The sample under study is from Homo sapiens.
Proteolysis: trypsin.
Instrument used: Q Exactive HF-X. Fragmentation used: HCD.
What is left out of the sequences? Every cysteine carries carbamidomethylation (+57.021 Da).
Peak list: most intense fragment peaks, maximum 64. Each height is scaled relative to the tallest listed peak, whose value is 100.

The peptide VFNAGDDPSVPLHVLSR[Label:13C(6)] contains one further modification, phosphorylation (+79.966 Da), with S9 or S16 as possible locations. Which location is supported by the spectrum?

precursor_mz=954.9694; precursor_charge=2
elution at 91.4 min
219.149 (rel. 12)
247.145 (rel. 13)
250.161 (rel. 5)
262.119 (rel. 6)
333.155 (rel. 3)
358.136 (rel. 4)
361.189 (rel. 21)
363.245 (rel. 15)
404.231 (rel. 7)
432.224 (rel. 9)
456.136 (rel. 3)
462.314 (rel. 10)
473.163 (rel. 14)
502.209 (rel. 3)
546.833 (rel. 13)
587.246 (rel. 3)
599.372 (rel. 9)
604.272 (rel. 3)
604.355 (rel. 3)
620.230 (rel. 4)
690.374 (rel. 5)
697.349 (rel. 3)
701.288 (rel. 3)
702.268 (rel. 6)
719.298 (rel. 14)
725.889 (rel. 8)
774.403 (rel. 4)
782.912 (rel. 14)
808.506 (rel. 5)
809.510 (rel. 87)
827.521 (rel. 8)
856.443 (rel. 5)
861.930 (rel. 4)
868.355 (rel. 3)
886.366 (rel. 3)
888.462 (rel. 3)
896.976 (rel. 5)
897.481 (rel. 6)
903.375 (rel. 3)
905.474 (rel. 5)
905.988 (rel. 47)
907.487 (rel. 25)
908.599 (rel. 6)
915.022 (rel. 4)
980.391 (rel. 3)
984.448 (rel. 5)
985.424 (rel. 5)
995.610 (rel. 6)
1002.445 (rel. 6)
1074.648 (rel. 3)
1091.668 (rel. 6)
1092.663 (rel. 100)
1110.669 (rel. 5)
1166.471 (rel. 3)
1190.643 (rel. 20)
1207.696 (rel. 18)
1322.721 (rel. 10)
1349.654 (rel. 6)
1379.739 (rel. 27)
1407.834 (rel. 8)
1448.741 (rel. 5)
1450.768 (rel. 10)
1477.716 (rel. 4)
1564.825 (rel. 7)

S16 carries the modification: VFNAGDDPSVPLHVLS[Phospho]R[Label:13C(6)]. It is S16, and not S9, that fits y7+ at 907.487, b10+ at 1002.445 and b13+ at 1349.654.

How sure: 99%
Assigned peaks:
219.15,a2+
247.15,b2+
250.16,y2-H3PO4+
262.12,int(FN)
333.16,int(FNA)
358.14,int(NAGD)
361.19,b3+
363.25,y3-H3PO4+
404.23,a4+
432.22,b4+
462.31,y4-H3PO4+
546.83,y10-H3PO4++
587.25,b6-NH3+
599.37,y5-H3PO4+
604.27,b6+
604.36,y11-H3PO4++
690.37,y13-H3PO4++
697.35,y5+
701.29,b7-H2O+
702.27,b7-NH3+
719.30,b7+
725.89,y14-H3PO4++
782.91,y15-H3PO4++
809.51,y7-H3PO4+
856.44,y16-H3PO4++
886.37,b9-NH3+
903.38,b9+
905.99,p-H3PO4++
907.49,y7+
984.45,b10-H2O+
985.42,b10-NH3+
995.61,y9-H3PO4+
1002.45,b10+
1092.66,y10-H3PO4+
1190.64,y10+
1207.70,y11-H3PO4+
1322.72,y12-H3PO4+
1349.65,b13+
1379.74,y13-H3PO4+
1450.77,y14-H3PO4+
1477.72,y13+
1564.83,y15-H3PO4+